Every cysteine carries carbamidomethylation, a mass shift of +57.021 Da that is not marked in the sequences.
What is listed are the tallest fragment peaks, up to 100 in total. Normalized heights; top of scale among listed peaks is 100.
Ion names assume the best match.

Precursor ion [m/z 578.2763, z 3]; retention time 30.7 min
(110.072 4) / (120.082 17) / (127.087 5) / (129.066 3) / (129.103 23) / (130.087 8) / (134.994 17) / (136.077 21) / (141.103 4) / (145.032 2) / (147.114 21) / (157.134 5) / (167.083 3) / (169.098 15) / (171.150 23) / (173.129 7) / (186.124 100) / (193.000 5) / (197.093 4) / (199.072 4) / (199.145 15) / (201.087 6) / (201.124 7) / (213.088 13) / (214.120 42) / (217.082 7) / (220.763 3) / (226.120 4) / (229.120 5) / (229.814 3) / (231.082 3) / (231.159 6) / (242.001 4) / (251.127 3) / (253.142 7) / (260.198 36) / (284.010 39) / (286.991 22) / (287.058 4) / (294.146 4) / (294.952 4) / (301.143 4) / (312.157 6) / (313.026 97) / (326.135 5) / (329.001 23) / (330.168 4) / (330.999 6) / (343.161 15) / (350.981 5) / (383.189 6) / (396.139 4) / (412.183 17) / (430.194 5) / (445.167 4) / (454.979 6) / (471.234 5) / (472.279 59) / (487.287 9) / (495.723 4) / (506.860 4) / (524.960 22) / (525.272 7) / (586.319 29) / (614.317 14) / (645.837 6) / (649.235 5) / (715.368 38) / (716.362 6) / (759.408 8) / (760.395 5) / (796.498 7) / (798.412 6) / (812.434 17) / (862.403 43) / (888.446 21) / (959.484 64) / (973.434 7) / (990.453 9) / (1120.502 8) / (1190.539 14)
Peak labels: y1-H2O (129.103), y1-NH3 (130.087), y1 (147.114), internal SI-CO (173.129), a2 (186.124), b2-NH3 (197.093), internal ES-H2O (199.072), internal AE (201.087), internal SI (201.124), internal PD (213.088), b2 (214.120), internal ES (217.082), internal VE (229.120), y2 (260.198), internal ESI-H2O (312.157), b3-NH3 (326.135), internal ESI (330.168), b3 (343.161), b4-H2O (412.183), b4 (430.194), y4 (472.279), b5-H2O (525.272), y5 (586.319), b6 (614.317), y6 (715.368), y7 (862.403), y8-NH3 (973.434), y8 (990.453), y10 (1190.539)
Plausible peptides: {"NVESIAEQM[Oxidation]ENPDLK": "99%"}
Modifications: oxidation on M9 | Precursor mass error: +4.9 ppm | Share of listed intensity explained: 48% | Bonds covered: 12 of 14 | Protein's organism: Homo sapiens | Measured neutral mass: 1731.807 Da | Order not fixed by the main ion series: N1-V2, P12-D13

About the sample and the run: Species of origin: Homo sapiens. The digest was prepared with trypsin. The peptide ions were fragmented by HCD.